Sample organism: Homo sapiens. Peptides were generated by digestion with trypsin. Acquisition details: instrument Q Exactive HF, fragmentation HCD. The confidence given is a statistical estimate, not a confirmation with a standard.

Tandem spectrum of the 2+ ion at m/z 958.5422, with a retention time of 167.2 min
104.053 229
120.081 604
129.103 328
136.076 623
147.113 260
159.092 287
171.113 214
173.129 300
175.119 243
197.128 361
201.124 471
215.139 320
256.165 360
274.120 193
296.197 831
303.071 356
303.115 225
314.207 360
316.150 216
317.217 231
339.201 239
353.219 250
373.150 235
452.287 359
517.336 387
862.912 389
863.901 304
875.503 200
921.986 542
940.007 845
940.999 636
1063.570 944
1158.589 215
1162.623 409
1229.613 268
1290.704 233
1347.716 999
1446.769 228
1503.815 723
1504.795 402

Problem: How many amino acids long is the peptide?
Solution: The peptide is 20 residues long.

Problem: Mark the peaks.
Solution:
* 147.113 = y1 +K
* 317.217 = y3 +LG
* 517.336 = y5 +SI
* 875.503 = y9
* 1063.570 = y11 +GM
* 1162.623 = y12 +V
* 1290.704 = y13 +Q
* 1347.716 = y14 +G
* 1446.769 = y15 +V
* 1503.815 = y16 +G
* 215.139 = b2 +IT
* 314.207 = b3 +V
* 129.103 = y1-18
* 197.128 = b2-18
* 296.197 = b3-18
* 452.287 = b5-18
* 171.113 = internal-LG
* 173.129 = internal-TV-28
* 201.124 = internal-TV
* 256.165 = internal-VVG
* 104.053 = immonium M

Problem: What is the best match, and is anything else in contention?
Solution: ITVVGVGQVGMACAISILGK
Reliability: 99%

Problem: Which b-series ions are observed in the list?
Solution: b2 and b3.

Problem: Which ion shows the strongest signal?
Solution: m/z 1347.716 is assigned as y14, that is, the last 14 residues (GQVGMACAISILGK), charge 1+.

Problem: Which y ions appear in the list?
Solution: y1, y3, y5, y9, y11, y12, y13, y14, y15 and y16.

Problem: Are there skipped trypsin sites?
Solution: It has none.